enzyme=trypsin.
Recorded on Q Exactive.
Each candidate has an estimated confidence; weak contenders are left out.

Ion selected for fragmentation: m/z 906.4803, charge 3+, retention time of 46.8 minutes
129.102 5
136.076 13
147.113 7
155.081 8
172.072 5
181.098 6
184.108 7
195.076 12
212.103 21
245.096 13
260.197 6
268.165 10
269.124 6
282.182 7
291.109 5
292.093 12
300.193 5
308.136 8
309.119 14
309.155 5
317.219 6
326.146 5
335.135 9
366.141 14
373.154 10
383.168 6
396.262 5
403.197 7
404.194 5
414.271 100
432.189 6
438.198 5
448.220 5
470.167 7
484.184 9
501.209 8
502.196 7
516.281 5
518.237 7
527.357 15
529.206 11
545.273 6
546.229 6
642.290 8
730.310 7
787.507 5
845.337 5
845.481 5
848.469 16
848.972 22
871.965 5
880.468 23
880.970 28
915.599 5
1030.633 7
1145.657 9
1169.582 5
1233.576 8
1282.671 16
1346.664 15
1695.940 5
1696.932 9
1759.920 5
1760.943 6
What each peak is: y1 +K 147.113 | y2 +L 260.197 | y3 +G 317.219 | y4 +P 414.271 | y5 +I 527.357 | y7 +FI 787.507 | y8 +K 915.599 | y9 +D 1030.633 | y10 +D 1145.657 | y15 1759.920 | y15++ 880.468 | b2 +NP 212.103 | b3 +N 326.146 | b4 +G 383.168 | b5 +Y 546.229 | y1-H2O 129.102 | y3-NH3 300.193 | y4-H2O 396.262 | y15-CH4SO 1695.940 | y15-CH4SO++ 848.469 | b2-NH3 195.076 | b3-H2O 308.136 | b3-NH3 309.119 | b4-NH3 366.141 | b5-NH3 529.206 | b6-NH3 642.290 | a2 184.108 | a5 518.237 | int PG 155.081 | int NG 172.072 | int PM[Oxidation] 245.096 | int IPG 268.165 | int PNG 269.124 | int NGY 335.135 | int PM[Oxidation]Q 373.154 | int PNGY 432.189 | int NGYL 448.220 | int PM[Oxidation]QE 502.196 | int PNGYL 545.273 | int PM[Oxidation]QELD 730.310 | Y immonium 136.076 | y15-CH4SO++ isotope 848.972 | y15++ isotope 880.970 | y15-CH4SO isotope 1696.932
Peptide matches:
  NPNGYLVSIPM[Oxidation]QELDDKFIIPGLK: 99%
Modifications: oxidation on M11 | Monoisotopic mass: 2716.4146 Da | Precursor error: +1.6 ppm | Bonds covered: 14 of 23 | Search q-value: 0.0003